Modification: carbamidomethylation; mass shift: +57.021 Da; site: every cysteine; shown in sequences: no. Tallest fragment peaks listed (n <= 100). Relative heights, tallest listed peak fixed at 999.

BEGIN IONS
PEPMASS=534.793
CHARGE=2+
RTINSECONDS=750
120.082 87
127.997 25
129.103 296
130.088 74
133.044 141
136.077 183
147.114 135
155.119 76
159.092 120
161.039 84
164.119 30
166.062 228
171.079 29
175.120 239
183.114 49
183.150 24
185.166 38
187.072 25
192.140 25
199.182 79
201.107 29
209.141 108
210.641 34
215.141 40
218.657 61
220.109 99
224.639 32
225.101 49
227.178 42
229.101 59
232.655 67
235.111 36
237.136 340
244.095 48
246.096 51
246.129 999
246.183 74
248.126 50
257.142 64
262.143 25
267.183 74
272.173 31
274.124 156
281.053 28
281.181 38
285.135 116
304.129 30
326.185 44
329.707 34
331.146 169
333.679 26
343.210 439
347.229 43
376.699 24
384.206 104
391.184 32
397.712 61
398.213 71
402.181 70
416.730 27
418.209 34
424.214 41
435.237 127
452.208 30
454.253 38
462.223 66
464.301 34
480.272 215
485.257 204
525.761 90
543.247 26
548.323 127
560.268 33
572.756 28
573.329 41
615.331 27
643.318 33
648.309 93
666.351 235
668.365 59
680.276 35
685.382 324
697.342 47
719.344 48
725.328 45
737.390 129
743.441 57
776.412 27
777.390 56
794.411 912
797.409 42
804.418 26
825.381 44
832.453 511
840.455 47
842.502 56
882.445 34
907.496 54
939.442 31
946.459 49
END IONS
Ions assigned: y1+ +R = 175.120 | y3+ +PY = 435.237 | y4+ +L = 548.323 | y5+ +H = 685.382 | y6+ +F = 832.453 | y6++ = 416.730 | y7++ +H = 485.257 | b2+ +VH = 237.136 | b3+ +F = 384.206 | y3-NH3+ = 418.209 | a2+ = 209.141 | immonium F = 120.082 | immonium Y = 136.077
Leading candidate: VHFHLPYR - secure, 99%
PTMs: none
Elemental formula: C52H73N15O10
Monoisotopic mass: 1067.5665 Da
Intensity explained: 24%
Bonds covered: 6 of 7
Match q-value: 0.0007
Precursor neutral mass: 1067.571 Da
Order not shown by the fragments: P6-Y7

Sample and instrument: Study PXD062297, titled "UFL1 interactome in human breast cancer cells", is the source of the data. The sample analysed here came from Homo sapiens. Anti-Flag magnetic bead immunoprecipitation from NETN lysates, SDS-PAGE, Coomassie-stained lanes excised, in-gel trypsin digestion, peptides in 0.5% formic acid; nanoLC (EASY-nLC 1000) on Q Exactive Plus. Conditions of this sample: strain: MDA-MB-231; material: cells; genotype: stable expression of Flag-UFL1; treatment: MG132; anti-Flag pull-down of Flag-UFL1; time: 6 h MG132; extract: anti-Flag immunoprecipitate, in-gel tryptic digest. The digest was prepared with trypsin. Tandem mass spectra were obtained by HCD.